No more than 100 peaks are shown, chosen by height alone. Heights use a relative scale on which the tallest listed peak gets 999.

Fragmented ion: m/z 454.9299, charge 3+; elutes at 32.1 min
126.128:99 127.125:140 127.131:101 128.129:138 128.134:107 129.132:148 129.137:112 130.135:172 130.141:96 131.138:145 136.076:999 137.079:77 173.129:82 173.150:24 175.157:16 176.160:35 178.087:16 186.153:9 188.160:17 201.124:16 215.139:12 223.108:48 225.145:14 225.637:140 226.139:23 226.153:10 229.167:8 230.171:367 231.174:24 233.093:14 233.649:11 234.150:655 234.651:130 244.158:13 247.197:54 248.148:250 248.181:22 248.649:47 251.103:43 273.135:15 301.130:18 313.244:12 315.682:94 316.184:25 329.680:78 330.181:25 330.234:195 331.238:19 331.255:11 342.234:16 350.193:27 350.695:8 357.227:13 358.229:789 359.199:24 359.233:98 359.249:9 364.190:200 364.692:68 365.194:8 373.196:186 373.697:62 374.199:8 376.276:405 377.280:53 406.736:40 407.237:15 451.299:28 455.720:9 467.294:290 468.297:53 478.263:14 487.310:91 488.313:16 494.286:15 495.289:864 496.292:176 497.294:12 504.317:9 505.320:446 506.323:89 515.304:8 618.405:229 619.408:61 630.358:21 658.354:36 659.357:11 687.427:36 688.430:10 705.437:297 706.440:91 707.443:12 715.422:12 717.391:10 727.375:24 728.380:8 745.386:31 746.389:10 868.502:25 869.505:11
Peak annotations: y1 +K[TMT6plex] 376.276; y2 +E 505.320; y3 +L 618.405; y4 +S 705.437; y5 +Y 868.502; b1 +[TMT6plex]-Q 358.229; b2 +H 495.289; b2(2+) 248.148; b3 +Y 658.354; b3(2+) 329.680; b4 +S 745.386; b4(2+) 373.196; y1-17 359.249; y2-18 487.310; y2-18(2+) 244.158; y4-18 687.427; b2-17 478.263; b4-18 727.375; b4-18(2+) 364.190; a1 330.234; a2 467.294; a3 630.358; a4 717.391; internal SL-28 173.129; internal SL 201.124; internal YS-28 223.108; internal YS-18 233.093; internal YS 251.103; internal HY-28 273.135; internal HY 301.130; immonium Y 136.076; cleaved tag 230.171; reporter ion 126.128; reporter ion 127.125; reporter ion 127.131; reporter ion 128.129; reporter ion 128.134; reporter ion 129.132; reporter ion 129.137; reporter ion 130.135; reporter ion 130.141; reporter ion 131.138; immonium Y+i 137.079; cleaved tag+i 231.174; b2(2+)+i 248.649; b3(2+)+i 330.181; a1+i 331.238; b1+i 359.233; b4-18(2+)+i 364.692; b4-18(2+)+2i 365.194; b4(2+)+i 373.697; b4(2+)+2i 374.199; y1+i 377.280; a2+i 468.297; y2-18+i 488.313; b2+i 496.292; b2+2i 497.294; y2+i 506.323; y3+i 619.408; b3+i 659.357; y4-18+i 688.430; y4+i 706.440; y4+2i 707.443; b4-18+i 728.380; b4+i 746.389; y5+i 869.505
ID: [TMT6plex]-QHYSLEK[TMT6plex] [almost certain]
Mods: a TMT 6/10/11-plex tag on the N-terminus and a TMT 6/10/11-plex tag on K7 | Precursor mass error: -2.2 ppm | Bond coverage: 6 of 6 | Protein: Stretchin-Mlck, isoform U (Strn-Mlck, A0A0B4KG35) | Residues: 5979-5985 | Order taken from the database: none

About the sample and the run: Species sampled: Drosophila melanogaster. Conditions of this sample: run type: fraction series; strain: w1118; material: thorax (skeletal muscle), male; mixed conditions: age 1 week and 8 weeks; fraction: 1. Protease for the digest: trypsin. Note that the data were acquired on Orbitrap Fusion with HCD fragmentation.